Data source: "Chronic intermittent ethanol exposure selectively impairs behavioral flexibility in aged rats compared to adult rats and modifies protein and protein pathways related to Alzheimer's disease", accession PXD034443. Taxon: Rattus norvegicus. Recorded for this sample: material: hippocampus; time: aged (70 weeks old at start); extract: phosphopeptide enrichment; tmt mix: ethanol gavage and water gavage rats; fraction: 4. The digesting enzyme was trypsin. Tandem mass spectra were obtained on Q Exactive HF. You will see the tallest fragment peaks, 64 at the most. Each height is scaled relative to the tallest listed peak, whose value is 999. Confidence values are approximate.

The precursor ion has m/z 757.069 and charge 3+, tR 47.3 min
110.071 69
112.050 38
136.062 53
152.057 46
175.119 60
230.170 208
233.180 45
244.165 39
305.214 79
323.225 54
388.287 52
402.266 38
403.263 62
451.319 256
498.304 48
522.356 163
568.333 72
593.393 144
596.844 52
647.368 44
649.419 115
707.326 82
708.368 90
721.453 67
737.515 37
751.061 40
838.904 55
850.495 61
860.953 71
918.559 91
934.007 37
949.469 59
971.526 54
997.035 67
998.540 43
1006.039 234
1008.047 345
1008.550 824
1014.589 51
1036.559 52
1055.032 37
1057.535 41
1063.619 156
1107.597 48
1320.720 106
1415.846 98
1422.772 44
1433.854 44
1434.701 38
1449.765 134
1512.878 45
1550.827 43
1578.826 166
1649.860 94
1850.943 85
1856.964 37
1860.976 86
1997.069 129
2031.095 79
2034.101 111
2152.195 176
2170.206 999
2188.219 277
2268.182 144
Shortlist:
1) [TMTpro]-K[TMTpro]EES[Phospho]AGEEQAAK[TMTpro] (0.99)
Formula: C75[13C]21H161N18[15N]6O35P
Explained intensity: 21%
Bond coverage: 9 of 11
Protein: Neurofilament light polypeptide (Nefl, P19527)
Position in protein: 528-539
Neutral mass: 2268.185 Da
Peaks accounted for: 451.319 y1; 522.356 y2; 593.393 y3; 721.453 y4; 850.495 y5; 1036.559 y7; 1107.597 y8; 737.515 b1; 498.304 b3 2+; 838.904 b9 2+; 1434.701 y11-H3PO4; 568.333 b5-H3PO4 2+; 596.844 b6-H3PO4 2+; 1578.826 b9-H3PO4; 1649.860 b10-H3PO4; 860.953 b11-H3PO4 2+; 751.061 prec-H2O 3+; 305.214 intact tag